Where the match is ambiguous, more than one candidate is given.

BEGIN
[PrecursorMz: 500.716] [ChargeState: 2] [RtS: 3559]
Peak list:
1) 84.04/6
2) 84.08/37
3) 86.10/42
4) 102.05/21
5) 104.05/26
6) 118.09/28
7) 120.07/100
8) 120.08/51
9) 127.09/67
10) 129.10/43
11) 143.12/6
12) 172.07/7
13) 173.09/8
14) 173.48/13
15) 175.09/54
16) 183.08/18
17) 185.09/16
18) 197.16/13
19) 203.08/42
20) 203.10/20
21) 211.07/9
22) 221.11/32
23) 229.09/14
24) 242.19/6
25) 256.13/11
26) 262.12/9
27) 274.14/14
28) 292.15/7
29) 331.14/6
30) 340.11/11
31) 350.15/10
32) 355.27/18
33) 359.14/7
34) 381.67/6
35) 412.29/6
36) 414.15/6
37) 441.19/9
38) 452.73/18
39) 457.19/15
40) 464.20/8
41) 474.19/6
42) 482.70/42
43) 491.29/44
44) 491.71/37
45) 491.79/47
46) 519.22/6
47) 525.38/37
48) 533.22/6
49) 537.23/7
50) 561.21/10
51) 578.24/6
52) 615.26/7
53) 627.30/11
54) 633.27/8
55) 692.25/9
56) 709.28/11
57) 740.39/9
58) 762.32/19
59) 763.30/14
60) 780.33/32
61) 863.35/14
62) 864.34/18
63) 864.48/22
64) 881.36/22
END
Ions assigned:
mz,ion
102.05,y1-H2O
104.05,imm. M
120.07,y1
120.08,imm. F
172.07,int NG
173.09,int AT
175.09,a2
203.08,b2
203.10,y2-H2O
221.11,y2
229.09,int NGG
262.12,int FN
274.14,y3-H2O
292.15,y3
350.15,b3
464.20,b4
491.71,precursor-H2O^2+
519.22,y6-H2O
537.23,y6
561.21,b6-NH3
578.24,b6
633.27,y7-H2O
692.25,b7-NH3
709.28,b7
763.30,b8-NH3
863.35,b9-H2O
864.34,b9-NH3
881.36,b9
Interpretation: AMFNGGMATT
Chance of being right: 0.99
Chemical formula: C41H65N11O14S2 | Calculated mass: 999.4154 Da | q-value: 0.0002 | Precursor neutral mass: 999.417 Da | Stretches of unproven order: A1-M2

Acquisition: Sample species: Homo sapiens. Experimental condition: run type: fraction series; strain: SK-N-MC expressing HLA-A*02:01; material: cells; health: Ewing sarcoma; treatment: interferon gamma; dose: 100 IU/mL; time: 24 h; extract: HLA class I peptides (bb7.2 immunoprecipitation); fraction: 5. No digest: the peptides were measured without adding a protease. MS2 spectra: HCD, acquired on Orbitrap Fusion.